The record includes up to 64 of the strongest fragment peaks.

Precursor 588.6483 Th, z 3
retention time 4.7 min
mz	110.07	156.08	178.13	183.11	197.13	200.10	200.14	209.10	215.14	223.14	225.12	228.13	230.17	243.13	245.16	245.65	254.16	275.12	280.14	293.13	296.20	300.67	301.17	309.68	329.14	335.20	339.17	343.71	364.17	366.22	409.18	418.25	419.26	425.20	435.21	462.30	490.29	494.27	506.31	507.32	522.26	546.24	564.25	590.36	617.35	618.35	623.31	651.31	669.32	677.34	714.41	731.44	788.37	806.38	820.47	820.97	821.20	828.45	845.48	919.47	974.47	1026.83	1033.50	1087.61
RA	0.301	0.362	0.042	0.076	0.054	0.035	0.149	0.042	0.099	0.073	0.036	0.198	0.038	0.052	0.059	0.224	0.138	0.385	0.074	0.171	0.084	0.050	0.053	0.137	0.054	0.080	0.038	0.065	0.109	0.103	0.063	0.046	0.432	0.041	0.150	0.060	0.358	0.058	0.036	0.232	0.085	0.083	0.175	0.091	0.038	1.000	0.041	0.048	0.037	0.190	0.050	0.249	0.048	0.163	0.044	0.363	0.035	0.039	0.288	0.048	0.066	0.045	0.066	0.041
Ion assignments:
- y1, 156.08
- y2, 293.13
- y3, 364.17
- y4, 435.21
- y5, 564.25
- y6, 677.34
- y6²⁺, 339.17
- y7, 806.38
- y8, 919.47
- y9, 1033.50
- b1, 419.26
- b2, 490.29
- b3, 618.35
- b4, 731.44
- b5, 845.48
- b7, 1087.61
- y2-H2O, 275.12
- y5-H2O, 546.24
- y7-H2O, 788.37
- b4-NH3, 714.41
- b5-NH3, 828.45
- a2, 462.30
- a3, 590.36
- int(AQ), 200.10
- int(LN-CO), 200.14
- int(AH), 209.10
- int(IE-CO), 215.14
- int(IE-H2O), 225.12
- int(LN), 228.13
- int(IE), 243.13
- int(AAH), 280.14
- int(EAAH), 409.18
- imm. H, 110.07
Proposed sequence: (+304.21)-NAQLNIELEAAHH
Certainty: secure
Other candidates: none
Modifications: a TMTpro tag on the N-terminus
Chemical formula: C70[13C]7H123N21[15N]2O24
Calculated mass: 1762.9287 Da
Precursor error: -3.2 ppm
Explained intensity: 69%
Bonds covered: 12 of 12
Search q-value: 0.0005
Protein match: Nicotinamide phosphoribosyltransferase (NAMPT, P43490)
Location: 479-491
Organism: Homo sapiens
Measured neutral mass: 1762.923 Da

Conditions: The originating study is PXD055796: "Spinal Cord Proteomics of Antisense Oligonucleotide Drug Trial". The biological material was derived from Homo sapiens. Recorded for this sample: run type: fraction series; material: spinal cord tissue; extract: high-pH reversed-phase peptide fraction; fraction: 60. Peptides were generated by digestion with trypsin. The measurements used Orbitrap Astral as the mass spectrometer and HCD for fragmentation.